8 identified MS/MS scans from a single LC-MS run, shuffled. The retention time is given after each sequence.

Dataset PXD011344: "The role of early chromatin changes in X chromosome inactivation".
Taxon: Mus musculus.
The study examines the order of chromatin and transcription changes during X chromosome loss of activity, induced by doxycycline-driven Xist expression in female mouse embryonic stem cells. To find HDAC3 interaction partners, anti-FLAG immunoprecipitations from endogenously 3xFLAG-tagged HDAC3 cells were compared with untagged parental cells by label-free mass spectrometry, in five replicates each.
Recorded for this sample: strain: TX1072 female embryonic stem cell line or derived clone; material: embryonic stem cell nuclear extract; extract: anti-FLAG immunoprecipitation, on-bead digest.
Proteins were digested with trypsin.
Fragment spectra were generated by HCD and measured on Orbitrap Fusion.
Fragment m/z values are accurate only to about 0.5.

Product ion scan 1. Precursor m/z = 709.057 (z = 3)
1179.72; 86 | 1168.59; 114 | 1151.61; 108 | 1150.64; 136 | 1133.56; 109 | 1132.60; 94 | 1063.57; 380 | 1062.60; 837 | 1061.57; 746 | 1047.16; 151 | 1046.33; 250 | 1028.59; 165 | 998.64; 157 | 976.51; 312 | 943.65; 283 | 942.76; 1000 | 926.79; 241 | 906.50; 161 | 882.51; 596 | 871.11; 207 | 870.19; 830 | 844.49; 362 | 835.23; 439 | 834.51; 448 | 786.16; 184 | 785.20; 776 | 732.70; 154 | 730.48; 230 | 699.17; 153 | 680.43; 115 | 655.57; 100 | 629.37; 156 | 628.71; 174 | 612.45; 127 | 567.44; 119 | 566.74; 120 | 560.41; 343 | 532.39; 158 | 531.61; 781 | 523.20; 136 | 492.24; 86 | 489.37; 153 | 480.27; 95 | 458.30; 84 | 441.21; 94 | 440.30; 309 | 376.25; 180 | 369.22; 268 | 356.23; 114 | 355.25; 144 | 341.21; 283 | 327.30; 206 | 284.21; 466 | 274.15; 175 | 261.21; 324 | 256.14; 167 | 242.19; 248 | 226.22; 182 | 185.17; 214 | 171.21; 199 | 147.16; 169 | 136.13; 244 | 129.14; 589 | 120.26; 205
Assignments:
y1 +K 147.16
y2 +N 261.21
y3 +D 376.25
y4 +L 489.37
y5 +A 560.41
y7 +GI 730.48
y8 +N 844.49
y10 +AI 1028.59
y13++ +RIV 699.17
y15++ +GD 785.20
y16++ +V 834.51
y17++ +A 870.19
y18++ +L 926.79
b3 +EGS 274.15
b5 +LA 458.30
b12 1168.59
y1-H2O 129.14
b3-H2O 256.14
b4-H2O 369.22
b5-H2O 440.30
b12-H2O 1150.64
b10 or y20++ 998.64
b5-H2O M+1 441.21
b12-H2O M+1 1151.61
Proposed sequence: EGSLAVGDRIVAINGIALDNK
Reliability: 99%
Recorded at 67.2 min

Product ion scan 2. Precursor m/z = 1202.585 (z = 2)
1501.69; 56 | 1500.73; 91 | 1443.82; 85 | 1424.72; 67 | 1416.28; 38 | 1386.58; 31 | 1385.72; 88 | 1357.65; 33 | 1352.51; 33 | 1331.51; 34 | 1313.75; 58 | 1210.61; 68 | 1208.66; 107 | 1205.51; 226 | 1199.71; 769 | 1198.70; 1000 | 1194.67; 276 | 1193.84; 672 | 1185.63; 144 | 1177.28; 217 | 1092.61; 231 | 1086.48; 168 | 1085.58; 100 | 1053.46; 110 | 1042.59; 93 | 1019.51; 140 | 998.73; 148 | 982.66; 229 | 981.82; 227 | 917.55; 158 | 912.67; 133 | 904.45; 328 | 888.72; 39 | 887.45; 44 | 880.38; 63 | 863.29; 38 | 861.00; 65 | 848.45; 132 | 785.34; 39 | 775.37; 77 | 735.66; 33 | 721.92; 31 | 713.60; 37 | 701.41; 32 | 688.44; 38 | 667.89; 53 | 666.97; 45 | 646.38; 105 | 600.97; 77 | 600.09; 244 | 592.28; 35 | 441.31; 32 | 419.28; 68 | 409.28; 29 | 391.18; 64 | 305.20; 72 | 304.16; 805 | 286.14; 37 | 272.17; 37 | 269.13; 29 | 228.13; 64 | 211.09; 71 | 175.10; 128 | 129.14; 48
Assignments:
y1 +R 175.10
y2 +E 304.16
y3 +D 419.28
y5 +KV 646.38
y6 +E 775.37
y7 +E 904.45
y8 +D 1019.51
y12 1443.82
b2 +AR 228.13
b3 +Y 391.18
b8 848.45
b13 1385.72
b14 +D 1500.73
y2-H2O 286.14
y7-NH3 887.45
y18-H2O++ 998.73
b2-NH3 211.09
b7-H2O 701.41
a13 1357.65
prec-H2O++ 1193.84
b13 M+1 1386.58
b14 M+1 1501.69
Proposed sequence: ARYPSGSEIPVVEDEEKVDER
Reliability: 99%
Recorded at 33.5 min

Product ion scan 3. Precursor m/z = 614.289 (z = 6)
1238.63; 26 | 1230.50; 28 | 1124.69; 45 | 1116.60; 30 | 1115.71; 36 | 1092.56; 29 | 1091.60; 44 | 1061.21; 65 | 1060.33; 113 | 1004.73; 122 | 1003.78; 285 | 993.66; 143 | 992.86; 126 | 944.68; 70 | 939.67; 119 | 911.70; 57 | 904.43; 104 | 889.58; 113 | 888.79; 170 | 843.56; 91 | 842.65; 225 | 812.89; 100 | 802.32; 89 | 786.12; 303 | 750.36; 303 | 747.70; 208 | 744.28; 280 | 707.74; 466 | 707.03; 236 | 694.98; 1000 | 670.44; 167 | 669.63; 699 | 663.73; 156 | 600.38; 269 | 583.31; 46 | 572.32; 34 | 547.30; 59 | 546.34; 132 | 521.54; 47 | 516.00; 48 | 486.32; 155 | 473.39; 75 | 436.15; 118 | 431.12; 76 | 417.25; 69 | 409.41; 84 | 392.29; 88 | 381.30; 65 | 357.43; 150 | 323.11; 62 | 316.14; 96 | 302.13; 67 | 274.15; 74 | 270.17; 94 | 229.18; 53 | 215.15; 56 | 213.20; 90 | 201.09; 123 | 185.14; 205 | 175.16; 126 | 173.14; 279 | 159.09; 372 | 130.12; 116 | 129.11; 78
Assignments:
y1 +R 175.16
y6++ 381.30
y9 +NSE 1091.60
y9++ 546.34
y10 +F 1238.63
y14++ 786.12
y15++ +L 842.65
y17++ +GH 939.67
y19++ +GA 1003.78
y19+++ 669.63
y20++ +I 1060.33
y21++ +E 1124.69
y21+++ 750.36
b2 +RL 270.17
b3 +S 357.43
b4 +E 486.32
b5 +N 600.38
b7++ +NC 409.41
b8 +S 904.43
b5-NH3 583.31
b11-NH3 1230.50
a1 129.11
a5 572.32
imm(W) 159.09
y9 M+1 1092.56
Proposed sequence: RLSENNCSLDDWEIGAGHLSSSAFNSEKNESKR
Reliability: 99%
Recorded at 43.4 min

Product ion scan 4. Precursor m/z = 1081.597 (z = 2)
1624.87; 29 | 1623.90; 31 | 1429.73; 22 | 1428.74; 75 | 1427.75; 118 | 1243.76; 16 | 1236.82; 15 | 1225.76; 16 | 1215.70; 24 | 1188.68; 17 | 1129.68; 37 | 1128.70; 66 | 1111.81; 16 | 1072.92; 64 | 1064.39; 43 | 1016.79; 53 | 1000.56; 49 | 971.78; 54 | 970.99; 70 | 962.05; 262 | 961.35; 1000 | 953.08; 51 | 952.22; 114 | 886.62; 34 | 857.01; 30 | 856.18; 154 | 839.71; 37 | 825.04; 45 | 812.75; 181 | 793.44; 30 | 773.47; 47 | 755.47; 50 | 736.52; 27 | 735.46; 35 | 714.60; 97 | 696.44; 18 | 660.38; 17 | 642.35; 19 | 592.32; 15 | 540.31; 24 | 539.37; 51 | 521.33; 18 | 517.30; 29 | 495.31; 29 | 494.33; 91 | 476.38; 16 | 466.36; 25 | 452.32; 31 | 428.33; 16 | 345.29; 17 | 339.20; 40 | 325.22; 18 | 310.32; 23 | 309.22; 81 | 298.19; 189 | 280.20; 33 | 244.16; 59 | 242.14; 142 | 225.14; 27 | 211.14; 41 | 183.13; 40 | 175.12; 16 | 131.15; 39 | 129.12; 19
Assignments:
y2 +PK 244.16
y3 +T 345.29
y7 773.47
y8 +I 886.62
y10 +IE 1128.70
y13 +PSD 1427.75
y13++ 714.60
y15 +PV 1623.90
y15++ 812.75
y16++ +S 856.18
y18++ +PL 961.35
b2 +LQ 242.14
b3 +P 339.20
b4 +L 452.32
b5 +S 539.37
b7 +PV 735.46
y1-H2O 129.12
y7-H2O 755.47
y18-H2O++ 952.22
b2-NH3 225.14
b5-H2O 521.33
b5 M+1 540.31
y13 M+1 1428.74
y15 M+1 1624.87
Proposed sequence: LQPLSPVPSDIEISRGQTPK
Reliability: 99%
Recorded at 51.6 min

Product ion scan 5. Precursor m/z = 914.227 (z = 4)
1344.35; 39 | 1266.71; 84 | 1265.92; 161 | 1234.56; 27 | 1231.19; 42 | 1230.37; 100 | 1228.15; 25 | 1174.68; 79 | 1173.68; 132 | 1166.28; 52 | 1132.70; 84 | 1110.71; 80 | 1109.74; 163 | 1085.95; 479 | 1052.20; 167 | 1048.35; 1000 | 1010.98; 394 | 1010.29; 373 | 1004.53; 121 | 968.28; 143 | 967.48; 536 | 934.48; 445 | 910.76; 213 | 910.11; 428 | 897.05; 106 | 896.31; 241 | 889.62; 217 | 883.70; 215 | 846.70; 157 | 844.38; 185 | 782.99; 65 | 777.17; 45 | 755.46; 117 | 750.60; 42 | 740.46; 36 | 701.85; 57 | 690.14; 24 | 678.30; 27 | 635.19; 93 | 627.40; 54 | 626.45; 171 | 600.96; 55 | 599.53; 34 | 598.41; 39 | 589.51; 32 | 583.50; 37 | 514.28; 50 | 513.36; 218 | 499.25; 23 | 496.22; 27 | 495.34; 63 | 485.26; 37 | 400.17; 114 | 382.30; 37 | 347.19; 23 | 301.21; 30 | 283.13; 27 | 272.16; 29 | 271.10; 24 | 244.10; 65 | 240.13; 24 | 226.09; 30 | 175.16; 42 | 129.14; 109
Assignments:
y1 +R 175.16
y12++ 600.96
y15++ +AVE 750.60
y17++ +HE 883.70
y18+++ +H 635.19
y20++ +AE 1052.20
y21++ +D 1109.74
y22++ +Q 1173.68
y23++ +L 1230.37
y24++ +A 1265.92
y24+++ 844.38
y26+++ +GV 896.31
y27+++ +N 934.48
y28+++ +V 967.48
y29+++ +E 1010.29
y30+++ +L 1048.35
y31+++ +L 1085.95
b3 +VGD 272.16
b4 +K 400.17
b5 +L 513.36
b6 +L 626.45
b7 +E 755.46
b4-H2O 382.30
b5-H2O 495.34
a2 129.14
a3 244.10
b19-H2O++ or y29-H2O+++ 1004.53
prec-H2O++++ 910.11
b5 M+1 514.28
b6 M+1 627.40
Proposed sequence: VGDKLLEVNGVALQDAEHHEAVEALRGAGAAVQMR
Reliability: 99%
Recorded at 62.8 min

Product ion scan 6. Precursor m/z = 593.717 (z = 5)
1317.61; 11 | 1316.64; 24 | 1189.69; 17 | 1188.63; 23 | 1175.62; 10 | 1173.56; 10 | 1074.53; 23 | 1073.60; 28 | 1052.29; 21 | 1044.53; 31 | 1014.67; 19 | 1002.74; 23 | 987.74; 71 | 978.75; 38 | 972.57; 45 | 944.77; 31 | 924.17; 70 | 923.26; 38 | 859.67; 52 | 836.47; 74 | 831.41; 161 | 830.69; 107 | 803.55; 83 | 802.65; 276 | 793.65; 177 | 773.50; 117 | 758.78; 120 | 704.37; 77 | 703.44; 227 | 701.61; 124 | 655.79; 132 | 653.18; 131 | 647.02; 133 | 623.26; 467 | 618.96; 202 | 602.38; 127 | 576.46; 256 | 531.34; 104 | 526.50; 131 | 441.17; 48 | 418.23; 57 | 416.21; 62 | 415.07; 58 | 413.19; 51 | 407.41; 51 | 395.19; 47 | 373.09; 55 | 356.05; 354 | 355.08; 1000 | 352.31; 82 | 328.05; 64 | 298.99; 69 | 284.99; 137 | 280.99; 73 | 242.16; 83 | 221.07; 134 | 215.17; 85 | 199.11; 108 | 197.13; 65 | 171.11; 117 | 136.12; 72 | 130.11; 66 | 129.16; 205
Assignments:
y3 +RDK 418.23
y4 +L 531.34
y5 +A 602.38
y6 +T 703.44
y6++ 352.31
y7 +Q 831.41
y7++ 416.21
y9 +EL 1073.60
y10 +D 1188.63
y11 +K 1316.64
y13++ +SL 758.78
y14++ +S 802.65
y17++ +QEI 987.74
y18+++ +K 701.61
y21+++ +QYL 836.47
y1-H2O 129.16
b2-H2O 199.11
b3-H2O 328.05
b4-H2O 441.17
y20+++ or y14-H2O++ 793.65
imm(Y) 136.12
y6 M+1 704.37
y9 M+1 1074.53
y10 M+1 1189.69
y11 M+1 1317.61
Proposed sequence: ESEIQYLKQEISSLKDELQTALRDK
Reliability: 99%
Recorded at 95.5 min

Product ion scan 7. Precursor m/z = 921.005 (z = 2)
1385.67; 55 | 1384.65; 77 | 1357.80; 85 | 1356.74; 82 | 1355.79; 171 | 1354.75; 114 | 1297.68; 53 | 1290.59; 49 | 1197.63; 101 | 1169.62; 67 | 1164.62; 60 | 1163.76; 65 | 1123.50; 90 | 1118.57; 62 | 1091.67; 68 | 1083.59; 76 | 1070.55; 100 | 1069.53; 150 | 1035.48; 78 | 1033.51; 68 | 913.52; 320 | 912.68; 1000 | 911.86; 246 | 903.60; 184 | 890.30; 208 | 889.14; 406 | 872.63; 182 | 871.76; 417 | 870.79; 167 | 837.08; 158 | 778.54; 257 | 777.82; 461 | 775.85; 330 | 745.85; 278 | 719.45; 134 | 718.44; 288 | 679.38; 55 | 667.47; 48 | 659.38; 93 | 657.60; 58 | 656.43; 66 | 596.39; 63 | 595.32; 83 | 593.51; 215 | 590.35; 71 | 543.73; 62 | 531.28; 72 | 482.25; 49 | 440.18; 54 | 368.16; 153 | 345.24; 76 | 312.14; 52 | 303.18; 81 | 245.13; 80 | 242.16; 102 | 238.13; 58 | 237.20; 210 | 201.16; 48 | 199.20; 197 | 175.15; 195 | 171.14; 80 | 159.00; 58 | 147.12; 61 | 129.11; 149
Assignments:
y1 +R 175.15
y2 +Q 303.18
y4 +NN 531.28
y5 +Q 659.38
y9++ 543.73
y10++ +V 593.51
y15++ 871.76
b2 +VV 199.20
b3 +L 312.14
b4 +Q 440.18
b6 +SE 656.43
y9-NH3 1069.53
y11-NH3 1297.68
y12-NH3 1384.65
a2 171.14
prec-H2O++ 911.86
y9-NH3 M+1 1070.55
y12-NH3 M+1 1385.67
Proposed sequence: VVLQSEVASLRQNNQR
Reliability: 99%
Recorded at 27.4 min

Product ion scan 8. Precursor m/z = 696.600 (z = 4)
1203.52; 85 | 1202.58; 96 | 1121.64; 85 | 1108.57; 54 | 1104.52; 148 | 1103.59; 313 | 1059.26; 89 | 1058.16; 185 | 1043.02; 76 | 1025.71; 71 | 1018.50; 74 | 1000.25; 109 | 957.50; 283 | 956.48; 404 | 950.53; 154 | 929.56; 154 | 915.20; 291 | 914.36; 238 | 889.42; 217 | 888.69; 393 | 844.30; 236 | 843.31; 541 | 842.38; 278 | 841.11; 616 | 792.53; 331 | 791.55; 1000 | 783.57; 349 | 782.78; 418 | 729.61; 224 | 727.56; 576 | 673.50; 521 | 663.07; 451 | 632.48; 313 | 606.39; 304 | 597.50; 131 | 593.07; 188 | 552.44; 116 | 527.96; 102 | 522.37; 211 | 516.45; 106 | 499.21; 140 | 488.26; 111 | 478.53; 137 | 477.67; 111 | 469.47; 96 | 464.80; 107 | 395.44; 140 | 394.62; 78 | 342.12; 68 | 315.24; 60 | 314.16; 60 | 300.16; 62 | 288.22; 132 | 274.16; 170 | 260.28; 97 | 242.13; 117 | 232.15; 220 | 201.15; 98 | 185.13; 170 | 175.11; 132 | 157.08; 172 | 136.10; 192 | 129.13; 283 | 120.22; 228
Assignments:
y1 +R 175.11
y2 +G 232.15
y11++ 606.39
y12++ +I 663.07
y13++ +E 727.56
y14++ +Q 791.55
y14+++ 527.96
y15++ +V 841.11
y16++ +F 914.36
b8 843.31
b9 +I 956.48
b10 +F 1103.59
b10++ 552.44
b11 +V 1202.58
y1-H2O 157.08
b3-NH3 314.16
imm(F) 120.22
b8 M+1 844.30
b9 M+1 957.50
b10 M+1 1104.52
b11 M+1 1203.52
Proposed sequence: SENRGELGIFVQEIQEGSVAHRDGR
Reliability: 99%
Recorded at 50.6 min